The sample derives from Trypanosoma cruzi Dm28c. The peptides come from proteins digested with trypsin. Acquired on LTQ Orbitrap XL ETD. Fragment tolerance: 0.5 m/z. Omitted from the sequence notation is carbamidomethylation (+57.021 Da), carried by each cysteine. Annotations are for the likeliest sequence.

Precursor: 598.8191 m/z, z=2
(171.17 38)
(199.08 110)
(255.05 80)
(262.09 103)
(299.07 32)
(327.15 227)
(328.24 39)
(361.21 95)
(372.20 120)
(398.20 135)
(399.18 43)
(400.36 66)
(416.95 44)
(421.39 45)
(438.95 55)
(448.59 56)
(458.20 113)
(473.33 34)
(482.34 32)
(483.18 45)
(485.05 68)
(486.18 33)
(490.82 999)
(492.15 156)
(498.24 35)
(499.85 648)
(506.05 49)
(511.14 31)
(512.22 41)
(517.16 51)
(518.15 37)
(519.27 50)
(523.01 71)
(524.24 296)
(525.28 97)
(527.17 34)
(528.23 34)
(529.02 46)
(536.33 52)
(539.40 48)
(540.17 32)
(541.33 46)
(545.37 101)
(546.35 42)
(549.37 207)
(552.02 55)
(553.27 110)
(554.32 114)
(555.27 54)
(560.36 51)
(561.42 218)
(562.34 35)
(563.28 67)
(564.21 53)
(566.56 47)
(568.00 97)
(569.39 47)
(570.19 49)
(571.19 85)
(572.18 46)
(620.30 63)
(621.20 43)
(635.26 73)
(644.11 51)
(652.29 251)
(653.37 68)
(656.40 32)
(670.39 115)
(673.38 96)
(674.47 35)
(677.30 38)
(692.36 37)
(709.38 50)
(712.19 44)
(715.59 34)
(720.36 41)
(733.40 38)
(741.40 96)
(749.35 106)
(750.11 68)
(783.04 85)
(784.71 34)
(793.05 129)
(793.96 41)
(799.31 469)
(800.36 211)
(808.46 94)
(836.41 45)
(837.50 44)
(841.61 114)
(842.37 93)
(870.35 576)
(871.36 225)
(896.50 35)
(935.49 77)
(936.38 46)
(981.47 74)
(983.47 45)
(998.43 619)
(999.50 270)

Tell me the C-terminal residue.
K = lysine.

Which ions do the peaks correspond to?
171.17,a_2
199.08,b_2
262.09,y_2
299.07,a_3
327.15,b_3
361.21,y_3
398.20,b_4
399.18,b_4 M+1
490.82,y_8-H2O^2+
499.85,y_8^2+
524.24,y_4
525.28,y_4 M+1
527.17,b_5-H2O
528.23,b_5-NH3
545.37,b_5
546.35,b_5 M+1
549.37,y_9^2+
635.26,y_5-NH3
652.29,y_5
653.37,y_5 M+1
673.38,b_6
674.47,b_6 M+1
799.31,y_6
800.36,y_6 M+1
836.41,b_7
870.35,y_7
871.36,y_7 M+1
935.49,b_8
936.38,b_8 M+1
981.47,y_8-NH3
998.43,y_8
999.50,y_8 M+1

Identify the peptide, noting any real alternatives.
VVQAFQYVDK - 99%